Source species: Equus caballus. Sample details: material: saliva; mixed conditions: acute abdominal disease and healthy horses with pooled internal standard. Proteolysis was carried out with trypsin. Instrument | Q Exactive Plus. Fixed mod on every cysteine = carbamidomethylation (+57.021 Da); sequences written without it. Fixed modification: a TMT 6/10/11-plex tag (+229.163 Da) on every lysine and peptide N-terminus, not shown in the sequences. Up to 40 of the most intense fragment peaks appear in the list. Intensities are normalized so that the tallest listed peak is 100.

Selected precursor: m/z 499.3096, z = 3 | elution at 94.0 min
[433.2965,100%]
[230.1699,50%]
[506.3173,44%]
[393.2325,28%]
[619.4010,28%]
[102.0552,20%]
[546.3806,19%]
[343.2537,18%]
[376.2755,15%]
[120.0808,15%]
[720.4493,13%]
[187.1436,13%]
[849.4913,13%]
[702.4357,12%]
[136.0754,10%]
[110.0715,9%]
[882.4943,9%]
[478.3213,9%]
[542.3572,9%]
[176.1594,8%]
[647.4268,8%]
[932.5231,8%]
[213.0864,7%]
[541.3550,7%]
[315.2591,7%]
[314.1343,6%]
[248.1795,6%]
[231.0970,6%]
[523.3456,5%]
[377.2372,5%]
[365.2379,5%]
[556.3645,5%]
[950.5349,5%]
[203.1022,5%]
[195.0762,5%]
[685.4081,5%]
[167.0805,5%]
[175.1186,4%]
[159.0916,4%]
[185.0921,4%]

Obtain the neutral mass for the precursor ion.
A neutral mass of 1494.907 Da follows from (m/z − 1.00728) × 3.

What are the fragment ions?
y(1) +K (376.2755); y(2) +G (433.2965); y(3) +L (546.3806); y(4) +T (647.4268); b(1) +Y (393.2325); b(2) +I (506.3173); b(3) +I (619.4010); b(4) +T (720.4493); b(5) +E (849.4913); b(6) +T (950.5349); b(4)-H2O (702.4357); b(6)-H2O (932.5231); a(1) (365.2379); a(2) (478.3213); TE-CO internal (203.1022); TE-H2O internal (213.0864); TE internal (231.0970); Imm-E (102.0552); Imm-Y (136.0754); intact tag (230.1699)

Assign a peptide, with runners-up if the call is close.
YIITETLGK [99%]

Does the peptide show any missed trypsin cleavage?
None were missed.